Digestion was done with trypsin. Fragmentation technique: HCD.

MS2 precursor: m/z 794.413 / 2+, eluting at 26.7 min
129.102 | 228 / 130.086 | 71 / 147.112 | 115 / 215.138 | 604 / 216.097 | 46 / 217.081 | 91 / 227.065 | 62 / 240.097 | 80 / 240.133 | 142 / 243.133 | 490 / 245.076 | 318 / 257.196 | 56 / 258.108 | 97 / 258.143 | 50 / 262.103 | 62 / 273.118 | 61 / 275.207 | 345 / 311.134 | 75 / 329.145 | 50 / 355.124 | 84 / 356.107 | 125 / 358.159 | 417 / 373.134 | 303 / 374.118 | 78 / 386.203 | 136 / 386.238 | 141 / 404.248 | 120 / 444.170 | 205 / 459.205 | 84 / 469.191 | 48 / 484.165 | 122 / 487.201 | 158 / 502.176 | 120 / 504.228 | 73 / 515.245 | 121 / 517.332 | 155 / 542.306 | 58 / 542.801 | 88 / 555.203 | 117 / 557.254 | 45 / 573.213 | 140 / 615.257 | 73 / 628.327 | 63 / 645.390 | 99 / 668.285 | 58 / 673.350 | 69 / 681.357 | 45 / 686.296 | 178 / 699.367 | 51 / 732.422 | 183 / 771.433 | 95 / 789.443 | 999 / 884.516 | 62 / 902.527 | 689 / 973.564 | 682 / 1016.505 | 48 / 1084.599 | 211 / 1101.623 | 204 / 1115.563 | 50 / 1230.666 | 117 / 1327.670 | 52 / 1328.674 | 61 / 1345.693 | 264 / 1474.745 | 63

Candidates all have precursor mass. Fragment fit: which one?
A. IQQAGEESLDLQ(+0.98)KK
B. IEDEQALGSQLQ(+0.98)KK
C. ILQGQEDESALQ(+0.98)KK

Best fit: B
b and y ion matches: 5 for A, 19 for B and 5 for C.

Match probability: 99%
Marked peaks: y1 = 147.112; y2 = 275.207; y3 = 404.248; y4 = 517.332; y5 = 645.390; y6 = 732.422; y7 = 789.443; y8 = 902.527; y9 = 973.564; y10 = 1101.623; y11 = 1230.666; y12 = 1345.693; y12^2+ = 673.350; y13 = 1474.745; b2 = 243.133; b3 = 358.159; b4 = 487.201; b5 = 615.257; b6 = 686.296; y1-18 = 129.102; y1-17 = 130.086; y2-18 = 257.196; y3-18 = 386.238; y7-18 = 771.433; y8-18 = 884.516; y10-17 = 1084.599; y10-18^2+ = 542.306; y10-17^2+ = 542.801; y12-18 = 1327.670; y12-17 = 1328.674; b4-18 = 469.191; b6-18 = 668.285; a2 = 215.138; a4 = 459.205; int. SQ = 216.097; int. ED-28 = 217.081; int. ED-18 = 227.065; int. EQ-18 = 240.097; int. ED = 245.076; int. EQ = 258.108; int. Q(+0.98)K = 258.143; int. GSQ = 273.118; int. EQA-18 = 311.134; int. EQA = 329.145; int. DEQ-18 = 355.124; int. EDE-18 = 356.107; int. DEQ = 373.134; int. EDE = 374.118; int. LGSQ = 386.203; int. DEQA = 444.170; int. EDEQ = 502.176